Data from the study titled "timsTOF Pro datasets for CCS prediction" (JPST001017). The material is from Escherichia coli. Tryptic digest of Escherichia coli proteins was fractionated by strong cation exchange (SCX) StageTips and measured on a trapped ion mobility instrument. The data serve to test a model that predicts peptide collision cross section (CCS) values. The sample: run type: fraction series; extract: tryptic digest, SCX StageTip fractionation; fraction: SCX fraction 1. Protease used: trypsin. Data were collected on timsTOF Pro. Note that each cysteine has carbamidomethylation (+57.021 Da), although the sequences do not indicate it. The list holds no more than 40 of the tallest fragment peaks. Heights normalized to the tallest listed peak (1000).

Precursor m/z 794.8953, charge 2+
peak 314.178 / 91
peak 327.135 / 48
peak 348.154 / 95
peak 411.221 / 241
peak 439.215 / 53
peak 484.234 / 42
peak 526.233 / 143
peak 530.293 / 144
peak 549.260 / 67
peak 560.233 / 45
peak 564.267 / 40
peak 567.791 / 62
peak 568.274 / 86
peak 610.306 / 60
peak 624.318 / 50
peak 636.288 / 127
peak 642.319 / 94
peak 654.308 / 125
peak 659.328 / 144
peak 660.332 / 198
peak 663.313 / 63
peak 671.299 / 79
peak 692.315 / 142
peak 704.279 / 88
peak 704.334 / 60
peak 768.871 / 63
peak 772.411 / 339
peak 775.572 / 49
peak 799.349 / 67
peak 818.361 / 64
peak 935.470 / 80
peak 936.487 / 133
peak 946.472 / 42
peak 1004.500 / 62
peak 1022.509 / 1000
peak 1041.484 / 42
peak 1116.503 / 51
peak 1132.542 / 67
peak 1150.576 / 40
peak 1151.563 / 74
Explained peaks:
530.29: y5
659.33: y6
772.41: y7
935.47: y8
1022.51: y9
1150.58: y10
439.22: b4
654.31: b6
642.32: y6-NH3
1004.50: y9-H2O
1132.54: y10-H2O
549.26: b5-H2O
636.29: b6-H2O
799.35: b7-H2O
1041.48: b9-H2O
411.22: a4
ID: [Gln->pyro-Glu]-QVDLQSYLEANTPK (probable)
Mods: cyclisation to pyroglutamate on the N-terminus; Molecular formula: C70H109N17O25; Calculated mass: 1587.7781 Da; Mass error: -1.3 ppm; Matched intensity: 59%; Bonds covered: 6 of 13; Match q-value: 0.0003; Organism: Escherichia coli; Neutral mass: 1587.776 Da